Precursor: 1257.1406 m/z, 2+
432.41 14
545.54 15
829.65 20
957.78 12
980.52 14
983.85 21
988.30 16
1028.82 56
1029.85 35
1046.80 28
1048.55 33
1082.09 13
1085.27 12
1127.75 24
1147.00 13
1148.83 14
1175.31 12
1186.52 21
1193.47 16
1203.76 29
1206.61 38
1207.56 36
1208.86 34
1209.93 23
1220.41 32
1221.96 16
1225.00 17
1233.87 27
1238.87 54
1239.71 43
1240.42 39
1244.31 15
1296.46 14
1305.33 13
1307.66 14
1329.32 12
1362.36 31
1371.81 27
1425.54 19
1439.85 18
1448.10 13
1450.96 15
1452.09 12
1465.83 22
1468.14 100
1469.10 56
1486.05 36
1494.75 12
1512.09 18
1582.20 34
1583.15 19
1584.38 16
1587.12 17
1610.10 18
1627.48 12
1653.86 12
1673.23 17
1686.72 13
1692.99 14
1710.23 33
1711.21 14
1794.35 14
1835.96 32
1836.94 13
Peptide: AFNMNLLQNPDQVAQNGLLAWR, 90%
Molecular formula: C111H173N33O32S
Calculated monoisotopic mass: 2512.2645 Da
Mass error: +0.8 ppm
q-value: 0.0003
Observed mass: 2512.267 Da
Explained peaks:
432.41 14 y3
545.54 15 y4
829.65 20 y7
957.78 12 y8
980.52 14 ?
983.85 21 ?
988.30 16 ?
1028.82 56 y9
1029.85 35 y9 isotope
1046.80 28 b9
1048.55 33 ?
1082.09 13 ?
1085.27 12 ?
1127.75 24 y10
1147.00 13 ?
1148.83 14 ?
1175.31 12 ?
1186.52 21 ?
1193.47 16 ?
1203.76 29 ?
1206.61 38 ?
1207.56 36 ?
1208.86 34 ?
1209.93 23 ?
1220.41 32 ?
1221.96 16 y21++
1225.00 17 ?
1233.87 27 ?
1238.87 54 ?
1239.71 43 ?
1240.42 39 ?
1244.31 15 ?
1296.46 14 ?
1305.33 13 ?
1307.66 14 ?
1329.32 12 ?
1362.36 31 ?
1371.81 27 ?
1425.54 19 ?
1439.85 18 ?
1448.10 13 ?
1450.96 15 y13-NH3
1452.09 12 y13-NH3 isotope
1465.83 22 ?
1468.14 100 y13
1469.10 56 y13 isotope
1486.05 36 b13
1494.75 12 ?
1512.09 18 ?
1582.20 34 y14
1583.15 19 y14 isotope
1584.38 16 ?
1587.12 17 ?
1610.10 18 ?
1627.48 12 ?
1653.86 12 ?
1673.23 17 ?
1686.72 13 ?
1692.99 14 ?
1710.23 33 y15
1711.21 14 y15 isotope
1794.35 14 ?
1835.96 32 ?
1836.94 13 ?

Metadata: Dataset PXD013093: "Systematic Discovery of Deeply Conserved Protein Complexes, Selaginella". Organism of origin: Selaginella moellendorffii. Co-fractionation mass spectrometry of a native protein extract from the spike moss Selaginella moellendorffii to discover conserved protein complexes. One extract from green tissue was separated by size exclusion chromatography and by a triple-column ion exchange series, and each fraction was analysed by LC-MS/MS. Sample details: run type: fraction series; material: green tissue; extract: native protein extract, size exclusion chromatography; fraction: SEC fraction 30. Enzyme: trypsin. Recorded on Orbitrap Fusion Lumos. Fragment tolerance: 0.5 m/z.